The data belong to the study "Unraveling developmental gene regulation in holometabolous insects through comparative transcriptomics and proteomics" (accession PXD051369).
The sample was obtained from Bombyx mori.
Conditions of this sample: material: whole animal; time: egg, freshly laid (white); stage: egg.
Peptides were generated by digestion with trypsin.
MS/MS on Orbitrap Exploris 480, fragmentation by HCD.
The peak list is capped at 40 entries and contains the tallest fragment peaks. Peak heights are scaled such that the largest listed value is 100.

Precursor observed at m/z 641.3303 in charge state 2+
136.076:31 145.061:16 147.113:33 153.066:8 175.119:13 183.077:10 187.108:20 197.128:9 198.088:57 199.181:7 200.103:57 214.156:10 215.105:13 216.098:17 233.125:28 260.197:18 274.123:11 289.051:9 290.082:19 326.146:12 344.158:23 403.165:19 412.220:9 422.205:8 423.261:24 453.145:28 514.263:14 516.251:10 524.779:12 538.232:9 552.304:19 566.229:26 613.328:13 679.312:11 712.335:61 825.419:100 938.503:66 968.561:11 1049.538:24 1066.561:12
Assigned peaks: 825.419 = y6, 938.503 = y7, 712.335 = y5, 198.088 = b3-H2O, 200.103 = int(AQ), 147.113 = y1, 136.076 = immonium Y, 453.145 = int(C(+57.02)EY), 566.229 = int(IC(+57.02)EY), 423.261 = y3, 1049.538 = y8-NH3, 344.158 = b4, 290.082 = int(C(+57.02)E), 403.165 = int(IC(+57.02)E), 552.304 = y4, 260.197 = y2, 216.098 = b3, 145.061 = b2, 326.146 = b4-H2O, 524.779 = y8-H2O²⁺, 1066.561 = y8, 274.123 = int(IC(+57.02)), 516.251 = int(IIC(+57.02)E)
First choice: GSAQIIC(+57.02)EYLK
Match confidence: firm
Other contenders: none
Modifications: carbamidomethylation on C7
Chemical formula: C56H92N14O18S
Monoisotopic mass: 1280.6435 Da
Error: +2.0 ppm
Intensity explained: 77%
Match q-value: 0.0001
Protein: HORMA domain-containing protein (A0A8R2AHF2)
Order not shown by the fragments: G1-S2